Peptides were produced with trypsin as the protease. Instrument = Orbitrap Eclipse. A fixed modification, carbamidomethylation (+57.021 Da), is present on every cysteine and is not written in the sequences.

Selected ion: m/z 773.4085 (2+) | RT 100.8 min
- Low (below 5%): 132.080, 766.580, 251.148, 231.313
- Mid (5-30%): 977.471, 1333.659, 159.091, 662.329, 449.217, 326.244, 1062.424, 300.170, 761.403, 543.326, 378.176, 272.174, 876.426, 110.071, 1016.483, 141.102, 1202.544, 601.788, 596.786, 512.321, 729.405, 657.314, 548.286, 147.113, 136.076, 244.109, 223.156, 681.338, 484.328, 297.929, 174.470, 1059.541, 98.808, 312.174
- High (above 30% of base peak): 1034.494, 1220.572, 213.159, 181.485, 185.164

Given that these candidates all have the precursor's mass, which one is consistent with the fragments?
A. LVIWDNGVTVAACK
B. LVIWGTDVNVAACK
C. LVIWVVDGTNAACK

Option B. Counting the matched b and y ions gives 10 for A, 14 for B and 9 for C.

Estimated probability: 99%
Fragment assignments:
* 147.113 = y1
* 378.176 = y3
* 449.217 = y4
* 548.286 = y5
* 662.329 = y6
* 761.403 = y7
* 876.426 = y8
* 977.471 = y9
* 1034.494 = y10
* 1220.572 = y11
* 1333.659 = y12
* 213.159 = b2
* 326.244 = b3
* 512.321 = b4
* 1016.483 = y10-H2O
* 601.788 = y11-H2O^2
* 185.164 = a2
* 484.328 = a4
* 244.109 = internal-WG
* 272.174 = internal-IW-CO
* 300.170 = internal-IW
* 159.091 = imm(W)